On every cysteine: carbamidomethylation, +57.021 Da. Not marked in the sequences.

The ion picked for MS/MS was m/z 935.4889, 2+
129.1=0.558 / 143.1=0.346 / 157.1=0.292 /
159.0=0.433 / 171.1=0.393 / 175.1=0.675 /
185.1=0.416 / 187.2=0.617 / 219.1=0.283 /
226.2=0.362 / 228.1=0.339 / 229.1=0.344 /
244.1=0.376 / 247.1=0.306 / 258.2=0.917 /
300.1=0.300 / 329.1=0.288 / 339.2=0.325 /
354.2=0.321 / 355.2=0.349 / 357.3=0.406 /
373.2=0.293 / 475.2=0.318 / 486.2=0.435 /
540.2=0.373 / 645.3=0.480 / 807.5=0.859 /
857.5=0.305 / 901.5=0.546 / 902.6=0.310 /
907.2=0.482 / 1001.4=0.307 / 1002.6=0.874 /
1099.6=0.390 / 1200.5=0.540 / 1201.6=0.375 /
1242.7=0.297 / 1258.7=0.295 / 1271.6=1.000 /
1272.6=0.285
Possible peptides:
* SVAVEIATYEGPIHLDR	high, 99%
Elemental formula: C83H132N22O27
Intensity explained: 47%
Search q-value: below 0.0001
Measured neutral mass: 1868.963 Da
Order not shown by the fragments: S1-V2, Y9-E10, G11-I13, H14-D16
Fragment assignments:
129.1=0.558 = ? / 143.1=0.346 = ? / 157.1=0.292 = y(1)-H2O+ /
159.0=0.433 = a(2)+ / 171.1=0.393 = ? / 175.1=0.675 = y(1)+ /
185.1=0.416 = ? / 187.2=0.617 = b(2)+ / 219.1=0.283 = ? /
226.2=0.362 = ? / 228.1=0.339 = ? / 229.1=0.344 = ? /
244.1=0.376 = ? / 247.1=0.306 = ? / 258.2=0.917 = b(3)+ /
300.1=0.300 = ? / 329.1=0.288 = a(4)+ / 339.2=0.325 = b(4)-H2O+ /
354.2=0.321 = ? / 355.2=0.349 = ? / 357.3=0.406 = b(4)+ /
373.2=0.293 = ? / 475.2=0.318 = ? / 486.2=0.435 = b(5)+ /
540.2=0.373 = y(4)+ / 645.3=0.480 = ? / 807.5=0.859 = y(7)+ /
857.5=0.305 = ? / 901.5=0.546 = ? / 902.6=0.310 = ? /
907.2=0.482 = ? / 1001.4=0.307 = ? / 1002.6=0.874 = ? /
1099.6=0.390 = y(9)+ / 1200.5=0.540 = y(10)+ / 1201.6=0.375 = y(10)+ iso1 /
1242.7=0.297 = ? / 1258.7=0.295 = ? / 1271.6=1.000 = y(11)+ /
1272.6=0.285 = y(11)+ iso1

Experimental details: Source organism: Mycolicibacterium smegmatis. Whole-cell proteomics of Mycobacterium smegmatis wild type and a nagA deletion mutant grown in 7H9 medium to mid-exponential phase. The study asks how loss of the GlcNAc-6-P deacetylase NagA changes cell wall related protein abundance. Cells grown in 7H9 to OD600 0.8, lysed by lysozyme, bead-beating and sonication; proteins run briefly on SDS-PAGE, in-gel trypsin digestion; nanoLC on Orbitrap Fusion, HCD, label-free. Sample details: material: whole cells; medium: Middlebrook 7H9; time: mid-exponential phase (OD600 0.8); genotype: wild type. The peptides result from digestion with trypsin. The spectra were recorded on Orbitrap Fusion. Low-resolution MS/MS; allow 0.5 m/z on fragment masses.